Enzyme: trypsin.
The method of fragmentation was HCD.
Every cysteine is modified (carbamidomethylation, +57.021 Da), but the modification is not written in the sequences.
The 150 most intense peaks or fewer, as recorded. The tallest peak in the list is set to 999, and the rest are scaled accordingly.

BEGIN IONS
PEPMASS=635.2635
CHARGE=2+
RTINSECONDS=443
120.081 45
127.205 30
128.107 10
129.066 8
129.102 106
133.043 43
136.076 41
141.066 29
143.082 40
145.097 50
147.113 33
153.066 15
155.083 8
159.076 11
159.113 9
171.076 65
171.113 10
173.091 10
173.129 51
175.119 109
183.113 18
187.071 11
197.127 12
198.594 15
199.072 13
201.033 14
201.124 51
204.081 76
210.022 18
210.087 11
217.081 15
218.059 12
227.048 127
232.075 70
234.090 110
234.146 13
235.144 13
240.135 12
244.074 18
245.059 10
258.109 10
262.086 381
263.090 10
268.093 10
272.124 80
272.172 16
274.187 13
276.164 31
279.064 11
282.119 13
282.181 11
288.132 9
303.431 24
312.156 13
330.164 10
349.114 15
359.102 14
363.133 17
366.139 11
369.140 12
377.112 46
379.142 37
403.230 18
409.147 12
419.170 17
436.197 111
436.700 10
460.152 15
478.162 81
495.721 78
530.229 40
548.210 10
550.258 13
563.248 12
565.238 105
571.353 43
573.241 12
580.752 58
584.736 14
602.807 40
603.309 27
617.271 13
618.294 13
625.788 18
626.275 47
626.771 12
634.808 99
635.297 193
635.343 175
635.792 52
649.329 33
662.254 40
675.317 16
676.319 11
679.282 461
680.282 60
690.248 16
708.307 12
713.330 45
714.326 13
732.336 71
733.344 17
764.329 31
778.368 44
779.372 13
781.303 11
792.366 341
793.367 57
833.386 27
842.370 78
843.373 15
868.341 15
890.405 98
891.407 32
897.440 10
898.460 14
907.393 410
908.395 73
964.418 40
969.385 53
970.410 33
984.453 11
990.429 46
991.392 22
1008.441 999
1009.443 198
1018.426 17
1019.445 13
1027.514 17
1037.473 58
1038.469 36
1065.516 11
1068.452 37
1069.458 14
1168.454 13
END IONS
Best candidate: TCTDINECTR
P(correct): 99%
Modifications: only the fixed ones
Precursor mass error: -0.1 ppm
Matched intensity: 55%
Bonds covered: 9 of 9
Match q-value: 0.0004
Neutral mass: 1268.512 Da
Fragment assignments: y1 at 175.119 | y2 at 276.164 | y3 at 436.197 | y4 at 565.238 | y5 at 679.282 | y6 at 792.366 | y7 at 907.393 | y8 at 1008.441 | y9^2 at 584.736 | b2 at 262.086 | b3 at 363.133 | b4 at 478.162 | y3-17 at 419.170 | y4-17 at 548.210 | y5-17 at 662.254 | y8-18 at 990.429 | y8-18^2 at 495.721 | b2-18 at 244.074 | b4-18 at 460.152 | a2 at 234.090 | internal-TD-18 at 199.072 | internal-TD at 217.081 | internal-TDI-18 at 312.156 | internal-TDI at 330.164 | internal-CTD-18 at 359.102 | internal-CTD at 377.112 | imm. C(cam) at 133.043 | b2 iso1 at 263.090 | y5 iso1 at 680.282 | y6 iso1 at 793.367 | y7 iso1 at 908.395 | y8 iso1 at 1009.443